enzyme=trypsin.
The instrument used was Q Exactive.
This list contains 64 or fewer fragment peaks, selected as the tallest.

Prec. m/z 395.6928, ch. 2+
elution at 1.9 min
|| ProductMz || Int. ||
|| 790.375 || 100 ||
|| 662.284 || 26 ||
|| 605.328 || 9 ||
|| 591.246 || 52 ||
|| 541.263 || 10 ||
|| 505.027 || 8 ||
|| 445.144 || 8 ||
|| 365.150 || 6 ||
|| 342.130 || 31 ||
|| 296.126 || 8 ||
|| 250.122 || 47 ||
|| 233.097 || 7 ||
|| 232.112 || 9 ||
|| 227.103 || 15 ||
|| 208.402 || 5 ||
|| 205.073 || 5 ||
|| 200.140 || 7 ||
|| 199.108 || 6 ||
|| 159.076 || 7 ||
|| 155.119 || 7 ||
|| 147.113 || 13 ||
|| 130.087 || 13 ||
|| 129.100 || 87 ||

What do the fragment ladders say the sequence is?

Neutral precursor mass: 789.371 Da, from m/z 395.6928 at charge 2+.

The y series is read from the C-terminus and starts from water plus a proton (19.018):
y1 147.113: +128.095 = K
y2 250.122: +103.009 = C
y3 365.150: +115.028 = D
y5 591.246: +226.096 = a gap (could be E + P, in either order)
y6 662.284: +71.038 = A
Step from the last y ion to MH+: 128.09 = K

b series, N-terminal end first, starting from the mass of a proton (1.007):
b2 200.140: +199.133 = a gap (could be A + K, in either order)
b? 541.263: +341.123 = a stretch that the mass alone does not identify
Difference between MH+ less water and the last b ion: 231.10 = a gap (could be C + K, in either order)

From these steps alone: KA[226.096]DCK.

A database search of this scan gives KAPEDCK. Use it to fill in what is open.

Gap 226.096 -> PE (226.095)
Calculated mass 789.369 Da; observed 789.371 Da.

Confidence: 0.99
Matched peaks:
| m/z | ion |
|---|---|
| 130.087 | y1-17 |
| 147.113 | y1 |
| 200.140 | b2 |
| 232.112 | y2-18 |
| 233.097 | y2-17 |
| 250.122 | y2 |
| 296.126 | y5(2+) |
| 342.130 | internal PED |
| 365.150 | y3 |
| 541.263 | b5 |
| 591.246 | y5 |
| 662.284 | y6 |
| 790.375 | parent |